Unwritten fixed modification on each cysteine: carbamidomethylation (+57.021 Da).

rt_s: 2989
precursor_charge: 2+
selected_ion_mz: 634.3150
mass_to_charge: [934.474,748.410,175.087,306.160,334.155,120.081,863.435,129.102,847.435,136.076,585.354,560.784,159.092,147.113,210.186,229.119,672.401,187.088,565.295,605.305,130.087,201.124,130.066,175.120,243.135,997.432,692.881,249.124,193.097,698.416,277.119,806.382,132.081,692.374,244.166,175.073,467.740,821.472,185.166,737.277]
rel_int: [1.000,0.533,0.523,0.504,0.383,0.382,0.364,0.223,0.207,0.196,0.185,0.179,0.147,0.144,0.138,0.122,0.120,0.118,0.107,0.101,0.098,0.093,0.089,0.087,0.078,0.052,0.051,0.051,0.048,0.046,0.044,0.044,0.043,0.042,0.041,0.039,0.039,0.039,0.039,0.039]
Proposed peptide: FWADYGQRPK - high
Modifications: none
Formula: C60H82N16O15
Theoretical neutral mass: 1266.6146 Da
Bonds covered: 7 of 9
Organism: Homo sapiens
Precursor neutral mass: 1266.615 Da
Peaks accounted for: 147.113 = y(1) | 244.166 = y(2) | 585.354 = y(5) | 748.410 = y(6) | 863.435 = y(7) | 934.474 = y(8) | 467.740 = y(8)++ | 560.784 = y(9)++ | 334.155 = b(2) | 129.102 = y(1)-H2O | 130.087 = y(1)-NH3 | 306.160 = a(2) | 120.081 = imm F | 136.076 = imm Y | 159.092 = imm W

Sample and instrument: Biological source: Homo sapiens. Fragmentation used: HCD.